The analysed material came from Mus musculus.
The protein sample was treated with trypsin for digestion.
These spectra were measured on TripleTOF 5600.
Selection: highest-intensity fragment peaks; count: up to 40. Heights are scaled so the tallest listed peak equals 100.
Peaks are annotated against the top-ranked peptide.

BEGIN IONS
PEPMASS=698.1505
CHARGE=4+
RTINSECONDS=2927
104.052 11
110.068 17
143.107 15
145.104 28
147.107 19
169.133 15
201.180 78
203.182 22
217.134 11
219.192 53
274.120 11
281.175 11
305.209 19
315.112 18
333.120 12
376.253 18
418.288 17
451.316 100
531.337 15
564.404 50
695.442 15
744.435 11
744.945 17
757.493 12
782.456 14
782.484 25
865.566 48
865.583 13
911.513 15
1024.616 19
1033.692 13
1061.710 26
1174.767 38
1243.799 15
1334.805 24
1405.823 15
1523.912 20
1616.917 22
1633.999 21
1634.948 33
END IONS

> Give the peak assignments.
| m/z | ion |
|---|---|
| 451.32 | y1 |
| 564.40 | y2 |
| 865.57 | b3 |
| 1174.77 | b6 |
| 1634.95 | b10 |
| 1061.71 | b5 |
| 782.48 | y4 |
| 1334.81 | b7 |
| 1616.92 | b10-H2O |
| 1024.62 | y6 |
| 376.25 | b1 |
| 315.11 | C[Carbamidomethyl]AT-H2O internal |
| 744.95 | b9-H2O(2+) |
| 695.44 | y3 |
| 911.51 | y5 |
| 1405.82 | b8 |
| 1033.69 | a5 |
| 333.12 | C[Carbamidomethyl]AT internal |
| 104.05 | M immonium |
| 274.12 | IC[Carbamidomethyl] internal |

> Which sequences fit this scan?
[iTRAQ8plex]-AGK[iTRAQ8plex]PVIC[Carbamidomethyl]ATQMLESMIK[iTRAQ8plex]
Chance of being right: 0.99

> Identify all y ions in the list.
y1, y2, y3, y4, y5 and y6.

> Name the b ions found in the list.
b1, b3, b5, b6, b7, b8 and b10.